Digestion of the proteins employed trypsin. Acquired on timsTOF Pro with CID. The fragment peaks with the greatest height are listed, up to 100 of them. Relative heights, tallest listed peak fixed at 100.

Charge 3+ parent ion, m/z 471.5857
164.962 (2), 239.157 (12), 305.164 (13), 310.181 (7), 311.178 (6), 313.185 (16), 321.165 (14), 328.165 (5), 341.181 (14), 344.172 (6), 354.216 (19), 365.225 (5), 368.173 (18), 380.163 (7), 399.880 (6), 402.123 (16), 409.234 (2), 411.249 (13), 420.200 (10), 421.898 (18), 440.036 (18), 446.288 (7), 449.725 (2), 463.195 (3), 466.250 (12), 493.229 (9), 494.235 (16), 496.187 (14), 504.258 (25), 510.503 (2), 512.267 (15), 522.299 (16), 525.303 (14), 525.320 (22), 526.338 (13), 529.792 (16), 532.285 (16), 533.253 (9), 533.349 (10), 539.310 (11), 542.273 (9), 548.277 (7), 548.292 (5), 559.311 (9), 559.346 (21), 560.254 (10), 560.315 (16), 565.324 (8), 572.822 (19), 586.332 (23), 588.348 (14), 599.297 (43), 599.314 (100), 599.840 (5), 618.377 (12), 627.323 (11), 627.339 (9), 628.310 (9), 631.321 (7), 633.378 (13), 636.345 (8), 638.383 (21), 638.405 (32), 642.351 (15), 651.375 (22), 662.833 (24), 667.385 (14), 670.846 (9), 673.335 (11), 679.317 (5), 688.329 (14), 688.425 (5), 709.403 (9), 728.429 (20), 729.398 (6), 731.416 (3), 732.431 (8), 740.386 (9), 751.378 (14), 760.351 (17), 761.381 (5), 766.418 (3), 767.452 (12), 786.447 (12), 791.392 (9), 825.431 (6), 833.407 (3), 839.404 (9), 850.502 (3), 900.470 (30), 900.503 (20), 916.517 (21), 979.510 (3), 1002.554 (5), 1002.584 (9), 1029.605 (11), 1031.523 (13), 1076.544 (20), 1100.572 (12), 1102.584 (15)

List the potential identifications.
* SKPAEDFISKYK, probability 95%

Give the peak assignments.
- y2, 310.18
- y5-NH3++, 311.18
- b3, 313.19
- y10+++, 399.88
- y4, 525.30
- y9-NH3++, 542.27
- y10++, 599.31
- y5, 638.38
- y6-H2O, 767.45
- y7, 900.47
- y9, 1100.57